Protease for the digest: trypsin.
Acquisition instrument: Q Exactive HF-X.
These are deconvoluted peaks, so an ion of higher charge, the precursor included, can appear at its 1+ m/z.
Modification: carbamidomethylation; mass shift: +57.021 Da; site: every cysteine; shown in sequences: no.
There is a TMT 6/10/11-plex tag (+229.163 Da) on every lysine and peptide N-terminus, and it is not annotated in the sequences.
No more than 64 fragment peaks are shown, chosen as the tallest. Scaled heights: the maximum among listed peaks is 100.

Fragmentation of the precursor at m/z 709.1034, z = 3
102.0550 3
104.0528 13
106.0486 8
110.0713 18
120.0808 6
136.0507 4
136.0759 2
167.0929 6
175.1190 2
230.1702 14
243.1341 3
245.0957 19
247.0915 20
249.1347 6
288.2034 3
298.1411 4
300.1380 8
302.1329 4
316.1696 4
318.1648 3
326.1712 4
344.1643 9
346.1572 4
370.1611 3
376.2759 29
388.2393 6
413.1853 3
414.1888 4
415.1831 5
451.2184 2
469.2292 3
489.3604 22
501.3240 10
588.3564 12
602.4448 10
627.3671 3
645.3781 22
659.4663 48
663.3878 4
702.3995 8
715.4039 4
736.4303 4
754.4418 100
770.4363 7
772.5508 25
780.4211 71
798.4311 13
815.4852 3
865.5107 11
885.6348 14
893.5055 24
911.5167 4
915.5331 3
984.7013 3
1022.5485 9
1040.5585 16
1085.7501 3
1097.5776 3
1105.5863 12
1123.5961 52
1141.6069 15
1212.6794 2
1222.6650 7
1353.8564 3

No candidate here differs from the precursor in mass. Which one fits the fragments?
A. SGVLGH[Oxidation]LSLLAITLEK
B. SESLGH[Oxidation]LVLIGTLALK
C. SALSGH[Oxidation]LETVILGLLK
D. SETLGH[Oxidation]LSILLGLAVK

Answer: C

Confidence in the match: fairly high, 90%
Ions assigned: {"y1": 376.2759, "y2": 489.3604, "y3": 602.4448, "y4": 659.4663, "y5": 772.5508, "y6": 885.6348, "y7": 984.7013, "y8": 1085.7501, "b2": 388.2393, "b3": 501.3240, "b4": 588.3564, "b5": 645.3781, "b6": 798.4311, "b7": 911.5167, "b8": 1040.5585, "b9": 1141.6069, "b5-H2O": 627.3671, "b6-H2O": 780.4211, "b7-H2O": 893.5055, "b8-H2O": 1022.5485, "b9-H2O": 1123.5961, "b10-H2O": 1222.6650, "a6": 770.4363, "internal LE": 243.1341, "imm(E)": 102.0550, "imm(H)": 110.0713, "tag ion": 230.1702}